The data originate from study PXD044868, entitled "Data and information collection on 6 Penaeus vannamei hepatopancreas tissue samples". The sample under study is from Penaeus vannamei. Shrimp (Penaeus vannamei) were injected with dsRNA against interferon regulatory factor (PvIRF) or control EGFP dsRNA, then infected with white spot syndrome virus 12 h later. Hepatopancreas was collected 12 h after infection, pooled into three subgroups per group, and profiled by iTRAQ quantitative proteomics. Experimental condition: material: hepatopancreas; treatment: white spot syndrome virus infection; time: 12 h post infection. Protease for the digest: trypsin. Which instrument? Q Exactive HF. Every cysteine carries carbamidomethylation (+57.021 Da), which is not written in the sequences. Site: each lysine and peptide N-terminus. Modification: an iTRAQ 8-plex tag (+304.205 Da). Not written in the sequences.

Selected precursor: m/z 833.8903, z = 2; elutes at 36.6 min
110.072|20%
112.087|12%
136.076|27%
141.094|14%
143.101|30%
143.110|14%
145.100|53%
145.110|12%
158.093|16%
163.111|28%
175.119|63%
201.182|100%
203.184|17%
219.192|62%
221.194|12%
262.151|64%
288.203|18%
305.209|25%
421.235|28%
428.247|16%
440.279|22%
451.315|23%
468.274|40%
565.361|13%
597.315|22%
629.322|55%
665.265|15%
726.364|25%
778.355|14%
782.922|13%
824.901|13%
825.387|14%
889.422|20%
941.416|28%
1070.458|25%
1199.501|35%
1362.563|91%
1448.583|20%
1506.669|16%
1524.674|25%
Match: YEEYLNCESR (confidence 99%)
Modifications: only the fixed ones | Calculated monoisotopic mass: 1665.7611 Da | Intensity explained: 38% | Bond coverage: 7 of 9 | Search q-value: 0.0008 | Protein: Septin (C7M84_019190, A0A3R7PEA4) | Residues: 95-104 | Protein's organism: Penaeus vannamei | Residues whose order the peaks leave open: N6-E8
Annotated peaks:
m/z 112.087: Imm-R-NH3
m/z 136.076: Imm-Y
m/z 158.093: y(1)-NH3
m/z 175.119: y(1)
m/z 262.151: y(2)
m/z 440.279: a(1)
m/z 468.274: b(1)
m/z 597.315: b(2)
m/z 665.265: y(5)
m/z 726.364: b(3)
m/z 778.355: y(6)
m/z 825.387: parent-NH3++
m/z 889.422: b(4)
m/z 941.416: y(7)
m/z 1070.458: y(8)
m/z 1199.501: y(9)